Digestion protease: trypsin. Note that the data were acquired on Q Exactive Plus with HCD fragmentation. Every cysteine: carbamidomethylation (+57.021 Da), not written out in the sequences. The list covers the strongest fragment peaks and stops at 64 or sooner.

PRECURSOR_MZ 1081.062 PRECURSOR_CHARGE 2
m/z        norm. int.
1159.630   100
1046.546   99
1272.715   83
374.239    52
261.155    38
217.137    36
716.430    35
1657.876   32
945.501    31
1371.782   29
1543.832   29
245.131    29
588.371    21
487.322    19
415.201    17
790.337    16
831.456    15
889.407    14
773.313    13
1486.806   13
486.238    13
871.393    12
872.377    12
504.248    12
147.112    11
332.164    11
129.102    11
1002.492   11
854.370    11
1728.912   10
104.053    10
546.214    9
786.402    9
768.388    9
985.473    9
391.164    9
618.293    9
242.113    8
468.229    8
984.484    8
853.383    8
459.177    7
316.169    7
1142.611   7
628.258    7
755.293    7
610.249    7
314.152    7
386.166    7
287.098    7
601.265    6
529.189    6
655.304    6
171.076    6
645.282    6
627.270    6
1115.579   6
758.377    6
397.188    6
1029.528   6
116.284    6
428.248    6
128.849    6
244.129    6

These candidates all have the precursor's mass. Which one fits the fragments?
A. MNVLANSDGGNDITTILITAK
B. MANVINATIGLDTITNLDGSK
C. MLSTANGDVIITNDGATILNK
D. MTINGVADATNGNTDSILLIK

Choose C, MLSTANGDVIITNDGATILNK.

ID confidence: firm, 99%
Peak labels:
- y1, 147.112
- y2, 261.155
- y3, 374.239
- y4, 487.322
- y5, 588.371
- y7, 716.430
- y8, 831.456
- y9, 945.501
- y10, 1046.546
- y11, 1159.630
- y12, 1272.715
- y13, 1371.782
- y14, 1486.806
- y15, 1543.832
- y16, 1657.876
- y17, 1728.912
- b2, 245.131
- b3, 332.164
- b5, 504.248
- b6, 618.293
- b8, 790.337
- b9, 889.407
- b10, 1002.492
- b11, 1115.579
- y1-H2O, 129.102
- y2-NH3, 244.129
- y10-NH3, 1029.528
- y11-NH3, 1142.611
- b3-H2O, 314.152
- b4-H2O, 415.201
- b5-H2O, 486.238
- b6-NH3, 601.265
- b8-NH3, 773.313
- b9-H2O, 871.393
- b9-NH3, 872.377
- b10-H2O, 984.484
- b10-NH3, 985.473
- a2, 217.137
- NGD internal, 287.098
- NGDV internal, 386.166
- imm M, 104.053